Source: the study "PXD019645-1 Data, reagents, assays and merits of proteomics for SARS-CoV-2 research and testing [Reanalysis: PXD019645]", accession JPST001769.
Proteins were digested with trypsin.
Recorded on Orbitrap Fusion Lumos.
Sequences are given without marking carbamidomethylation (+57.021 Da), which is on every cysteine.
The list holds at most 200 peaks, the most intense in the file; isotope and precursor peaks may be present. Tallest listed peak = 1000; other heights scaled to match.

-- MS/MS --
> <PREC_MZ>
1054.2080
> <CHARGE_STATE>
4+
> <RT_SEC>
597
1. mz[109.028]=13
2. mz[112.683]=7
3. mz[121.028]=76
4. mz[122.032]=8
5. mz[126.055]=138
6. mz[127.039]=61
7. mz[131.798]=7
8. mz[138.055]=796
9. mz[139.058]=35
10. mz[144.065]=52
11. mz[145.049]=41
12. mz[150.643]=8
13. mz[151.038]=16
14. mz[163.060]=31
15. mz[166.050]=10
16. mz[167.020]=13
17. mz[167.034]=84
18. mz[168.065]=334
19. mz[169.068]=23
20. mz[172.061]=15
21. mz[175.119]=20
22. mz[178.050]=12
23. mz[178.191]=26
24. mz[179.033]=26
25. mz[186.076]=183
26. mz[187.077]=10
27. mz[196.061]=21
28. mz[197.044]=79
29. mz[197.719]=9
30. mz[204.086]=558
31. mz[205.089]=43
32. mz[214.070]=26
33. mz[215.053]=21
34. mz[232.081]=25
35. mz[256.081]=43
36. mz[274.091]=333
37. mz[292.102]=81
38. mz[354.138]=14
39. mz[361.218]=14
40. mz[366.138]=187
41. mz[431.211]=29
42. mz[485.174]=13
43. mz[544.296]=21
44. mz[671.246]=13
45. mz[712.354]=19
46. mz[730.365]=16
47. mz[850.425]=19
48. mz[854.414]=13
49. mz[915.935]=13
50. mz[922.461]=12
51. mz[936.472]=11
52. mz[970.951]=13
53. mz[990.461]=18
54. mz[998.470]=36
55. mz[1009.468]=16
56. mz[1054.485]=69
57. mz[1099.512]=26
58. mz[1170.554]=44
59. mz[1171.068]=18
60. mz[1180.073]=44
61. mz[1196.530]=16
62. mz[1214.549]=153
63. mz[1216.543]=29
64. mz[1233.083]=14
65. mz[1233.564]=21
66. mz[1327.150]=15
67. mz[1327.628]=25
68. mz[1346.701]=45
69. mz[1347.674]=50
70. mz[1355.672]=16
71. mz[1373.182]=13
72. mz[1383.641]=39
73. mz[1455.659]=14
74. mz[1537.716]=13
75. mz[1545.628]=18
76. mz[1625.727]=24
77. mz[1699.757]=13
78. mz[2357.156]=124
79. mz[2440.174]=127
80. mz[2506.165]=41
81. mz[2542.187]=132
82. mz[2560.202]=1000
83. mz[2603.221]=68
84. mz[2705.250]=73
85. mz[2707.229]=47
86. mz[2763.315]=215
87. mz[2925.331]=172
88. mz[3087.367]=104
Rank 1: TSLELWMHTDPVSQKNESVR carrying about 1857 Da of N-glycan of unsettled composition (high)
Observed mass: 4212.803 Da
Annotated peaks: 2560.202 Y1, 138.055 HexNAc fragment, 204.086 HexNAc, 168.065 HexNAc-2H2O, 274.091 NeuAc-H2O, 2763.315 Y2, 366.138 HexHexNAc, 186.076 HexNAc-H2O, 2925.331 Y3, 1214.549 b10, 2357.156 Y0, 3087.367 Y4, 292.102 NeuAc, 144.065 HexNAc fragment, 205.089 HexNAc 13C, 998.470 b8, 139.058 HexNAc fragment 13C, 431.211 b4, 1099.512 b9, 169.068 HexNAc-2H2O 13C, 544.296 b5, 175.119 y1, 712.354 b6-H2O, 990.461 b17-NH3²⁺, 1196.530 b10-H2O, 730.365 b6, 354.138 internal HTD, 361.218 y3, 187.077 HexNAc-H2O 13C